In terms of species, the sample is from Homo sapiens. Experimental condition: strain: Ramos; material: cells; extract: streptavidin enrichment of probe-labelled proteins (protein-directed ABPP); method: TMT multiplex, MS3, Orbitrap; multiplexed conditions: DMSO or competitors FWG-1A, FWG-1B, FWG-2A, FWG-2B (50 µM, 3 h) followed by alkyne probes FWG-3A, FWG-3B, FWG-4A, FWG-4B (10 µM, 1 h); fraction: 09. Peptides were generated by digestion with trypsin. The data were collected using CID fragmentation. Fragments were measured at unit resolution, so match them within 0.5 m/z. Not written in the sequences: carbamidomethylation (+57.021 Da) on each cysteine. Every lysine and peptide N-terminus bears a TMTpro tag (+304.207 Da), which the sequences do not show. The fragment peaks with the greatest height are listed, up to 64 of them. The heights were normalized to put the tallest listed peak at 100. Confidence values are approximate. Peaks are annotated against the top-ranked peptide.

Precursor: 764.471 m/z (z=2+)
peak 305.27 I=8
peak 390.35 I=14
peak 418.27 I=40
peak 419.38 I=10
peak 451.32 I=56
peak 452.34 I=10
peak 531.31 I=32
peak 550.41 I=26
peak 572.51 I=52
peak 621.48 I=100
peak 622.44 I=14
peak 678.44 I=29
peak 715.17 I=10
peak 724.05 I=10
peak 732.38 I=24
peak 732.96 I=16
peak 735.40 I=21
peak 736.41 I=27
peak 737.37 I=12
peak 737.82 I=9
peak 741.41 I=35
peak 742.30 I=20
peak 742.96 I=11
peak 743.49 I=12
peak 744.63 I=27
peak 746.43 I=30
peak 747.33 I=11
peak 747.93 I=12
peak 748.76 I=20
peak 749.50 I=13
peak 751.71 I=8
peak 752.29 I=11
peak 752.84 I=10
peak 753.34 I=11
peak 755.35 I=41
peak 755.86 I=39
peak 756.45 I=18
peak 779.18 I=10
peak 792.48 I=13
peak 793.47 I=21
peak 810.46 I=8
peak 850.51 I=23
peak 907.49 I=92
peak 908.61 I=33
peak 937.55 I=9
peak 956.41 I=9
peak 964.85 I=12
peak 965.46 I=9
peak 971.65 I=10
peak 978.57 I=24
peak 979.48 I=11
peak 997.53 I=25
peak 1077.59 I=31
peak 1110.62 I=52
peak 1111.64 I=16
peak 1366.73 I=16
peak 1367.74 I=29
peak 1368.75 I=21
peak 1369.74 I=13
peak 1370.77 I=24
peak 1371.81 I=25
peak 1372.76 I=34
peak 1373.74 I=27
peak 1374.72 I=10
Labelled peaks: 451.32 y1 +K, 550.41 y2 +V, 735.40 y4 +AN, 850.51 y5 +D, 1110.62 y7 +FL, 418.27 b1 +I, 678.44 b3 +FL, 793.47 b4 +D, 978.57 b6 +AN, 1077.59 b7 +V, 390.35 a1, 755.35 prec-H2O++, 419.38 b1 iso1, 452.34 y1 iso1, 979.48 b6 iso1, 1111.64 y7 iso1
Candidate sequences:
1. IFLDANVK | 0.75
2. ILFDANVK | 0.15
Two adjacent residues could be the other way round.